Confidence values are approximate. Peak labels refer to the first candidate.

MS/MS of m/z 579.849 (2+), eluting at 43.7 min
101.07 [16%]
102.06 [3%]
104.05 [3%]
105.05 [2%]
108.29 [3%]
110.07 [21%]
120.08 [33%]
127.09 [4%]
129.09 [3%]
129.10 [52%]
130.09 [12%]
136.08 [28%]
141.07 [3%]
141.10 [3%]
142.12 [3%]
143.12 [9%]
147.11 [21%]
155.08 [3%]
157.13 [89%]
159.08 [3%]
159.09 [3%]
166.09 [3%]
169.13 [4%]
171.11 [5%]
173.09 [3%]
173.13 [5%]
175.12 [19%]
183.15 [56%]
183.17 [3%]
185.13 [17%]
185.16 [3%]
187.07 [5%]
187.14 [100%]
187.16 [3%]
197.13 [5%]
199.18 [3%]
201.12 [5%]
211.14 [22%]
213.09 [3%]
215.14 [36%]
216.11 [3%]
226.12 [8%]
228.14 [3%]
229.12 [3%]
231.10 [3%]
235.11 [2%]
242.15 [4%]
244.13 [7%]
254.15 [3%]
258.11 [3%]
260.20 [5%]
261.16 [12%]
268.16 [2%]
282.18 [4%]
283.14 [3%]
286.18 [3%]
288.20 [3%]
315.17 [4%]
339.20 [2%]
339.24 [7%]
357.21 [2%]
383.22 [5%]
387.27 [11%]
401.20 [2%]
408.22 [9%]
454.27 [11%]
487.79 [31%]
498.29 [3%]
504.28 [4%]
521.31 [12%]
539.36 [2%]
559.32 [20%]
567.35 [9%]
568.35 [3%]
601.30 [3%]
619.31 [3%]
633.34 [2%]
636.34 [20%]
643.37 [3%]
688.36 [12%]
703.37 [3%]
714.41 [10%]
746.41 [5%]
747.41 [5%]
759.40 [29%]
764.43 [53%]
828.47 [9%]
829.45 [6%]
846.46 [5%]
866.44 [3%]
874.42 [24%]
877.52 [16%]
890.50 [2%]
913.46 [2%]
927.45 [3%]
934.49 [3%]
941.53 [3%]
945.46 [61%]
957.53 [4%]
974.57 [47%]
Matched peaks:
ion	m/z
immonium F	120.08
y1-H2O	129.10
y1-NH3	130.09
y1	147.11
a2	157.13
b2	185.13
y2-NH3	244.13
y2	261.16
b3	282.18
internal-PIK	339.24
internal-IKD	357.21
y3	408.22
internal-PIKD	454.27
y8++	487.79
y4-NH3	504.28
y4	521.31
internal-PIKDI	567.35
y5-NH3	619.31
y5	636.34
internal-PIKDIF	714.41
y6-H2O	746.41
y6-NH3	747.41
y6	764.43
y7	877.52
y8-NH3	957.53
y8	974.57
Match: AIPIKDIFNK
Confidence: 0.99
Not ruled out: nothing close
Modified residues: none; Chemical formula: C55H91N13O14; Monoisotopic mass: 1157.6808 Da; Share of listed intensity explained: 43%; Backbone bonds with an ion: 8 of 9; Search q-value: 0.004; Measured neutral mass: 1157.683 Da

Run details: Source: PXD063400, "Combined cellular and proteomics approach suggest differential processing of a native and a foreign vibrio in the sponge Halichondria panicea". The sample: organism: Halichondria panicea; material: dissociated sponge cells. Enzymatic digestion was performed using trypsin. Run on Q Exactive Plus, fragmented with HCD.